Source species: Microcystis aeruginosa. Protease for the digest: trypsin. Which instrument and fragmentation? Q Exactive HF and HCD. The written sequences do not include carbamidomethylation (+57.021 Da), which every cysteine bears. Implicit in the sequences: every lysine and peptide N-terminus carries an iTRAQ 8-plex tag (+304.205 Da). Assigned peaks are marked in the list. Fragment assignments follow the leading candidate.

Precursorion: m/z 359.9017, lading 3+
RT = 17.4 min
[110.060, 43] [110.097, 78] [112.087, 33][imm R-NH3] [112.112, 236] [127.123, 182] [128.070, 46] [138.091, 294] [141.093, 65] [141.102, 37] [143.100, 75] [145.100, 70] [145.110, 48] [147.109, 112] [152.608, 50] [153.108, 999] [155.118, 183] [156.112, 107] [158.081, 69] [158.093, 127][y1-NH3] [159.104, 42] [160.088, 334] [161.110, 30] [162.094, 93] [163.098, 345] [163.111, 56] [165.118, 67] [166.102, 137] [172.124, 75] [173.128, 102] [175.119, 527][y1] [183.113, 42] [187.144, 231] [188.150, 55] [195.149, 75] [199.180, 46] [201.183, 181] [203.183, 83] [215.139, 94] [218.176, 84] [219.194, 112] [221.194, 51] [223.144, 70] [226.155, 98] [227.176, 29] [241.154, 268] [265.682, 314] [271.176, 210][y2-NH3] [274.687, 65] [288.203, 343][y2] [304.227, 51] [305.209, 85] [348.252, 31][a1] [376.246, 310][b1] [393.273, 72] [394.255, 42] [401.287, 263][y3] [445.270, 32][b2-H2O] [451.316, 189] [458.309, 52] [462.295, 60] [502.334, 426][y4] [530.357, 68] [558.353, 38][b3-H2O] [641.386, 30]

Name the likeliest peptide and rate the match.
#1 ASITILR [98%]

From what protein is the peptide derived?
Universal stress protein (MAE_48380, B0JVR7), residues 31 to 37.

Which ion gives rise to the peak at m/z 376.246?
That's b1 at m/z 376.246, in other words the first residue (A), charge 1+.

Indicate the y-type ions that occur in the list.
y1, y2, y3 and y4.

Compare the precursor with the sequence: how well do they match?
Since the calculated m/z is 359.9026, the error works out to -2.6 ppm.